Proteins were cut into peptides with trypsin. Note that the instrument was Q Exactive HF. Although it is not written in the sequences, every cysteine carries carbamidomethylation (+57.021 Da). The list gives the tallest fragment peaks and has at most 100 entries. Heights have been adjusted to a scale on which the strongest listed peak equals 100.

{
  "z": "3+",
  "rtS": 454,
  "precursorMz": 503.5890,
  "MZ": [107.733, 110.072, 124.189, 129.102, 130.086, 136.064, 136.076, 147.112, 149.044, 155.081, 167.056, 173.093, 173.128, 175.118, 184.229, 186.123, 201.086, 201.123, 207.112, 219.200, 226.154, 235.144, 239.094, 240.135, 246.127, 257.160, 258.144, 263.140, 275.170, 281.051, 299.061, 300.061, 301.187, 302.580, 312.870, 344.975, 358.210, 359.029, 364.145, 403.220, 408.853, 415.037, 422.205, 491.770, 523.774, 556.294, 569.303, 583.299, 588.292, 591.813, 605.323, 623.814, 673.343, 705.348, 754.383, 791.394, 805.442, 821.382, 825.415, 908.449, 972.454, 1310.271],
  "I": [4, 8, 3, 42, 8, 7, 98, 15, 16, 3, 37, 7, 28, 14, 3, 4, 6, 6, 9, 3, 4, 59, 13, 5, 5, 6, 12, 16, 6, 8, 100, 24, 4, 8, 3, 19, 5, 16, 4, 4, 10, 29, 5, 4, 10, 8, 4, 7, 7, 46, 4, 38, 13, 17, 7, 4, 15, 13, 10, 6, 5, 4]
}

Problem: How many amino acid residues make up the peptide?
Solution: Length: 14 residues.

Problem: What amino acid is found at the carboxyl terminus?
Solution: Lysine, i.e. K.

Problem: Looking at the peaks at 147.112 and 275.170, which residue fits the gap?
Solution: The spacing comes out at 128.058. That corresponds to glutamine (Q), residue mass 128.059.

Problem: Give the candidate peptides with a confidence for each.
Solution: VYAETGRAPAAM(+15.99)QK [confident]

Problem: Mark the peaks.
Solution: 129.102 = y(1)-H2O, 130.086 = y(1)-NH3, 136.076 = immonium Y, 147.112 = y(1), 235.144 = a(2), 240.135 = APA internal, 257.160 = y(2)-H2O, 258.144 = y(2)-NH3, 263.140 = b(2), 275.170 = y(2), 358.210 = y(3)-CH4SO, 422.205 = y(3), 491.770 = y(10)-CH4SO^2+, 523.774 = y(10)^2+, 556.294 = y(11)-CH4SO^2+, 588.292 = y(11)^2+, 591.813 = y(12)-CH4SO^2+, 623.814 = y(12)^2+, 673.343 = y(13)-CH4SO^2+, 705.348 = y(13)^2+

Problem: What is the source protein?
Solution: Eisosome protein 1 (ASPBRDRAFT_45014, A0A1L9UGF9), residues 382 to 395.

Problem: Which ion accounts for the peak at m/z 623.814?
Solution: m/z: 623.814 | Ion: y(12)^2+ | Description: the last 12 residues (AETGRAPAAMQK), charge 2+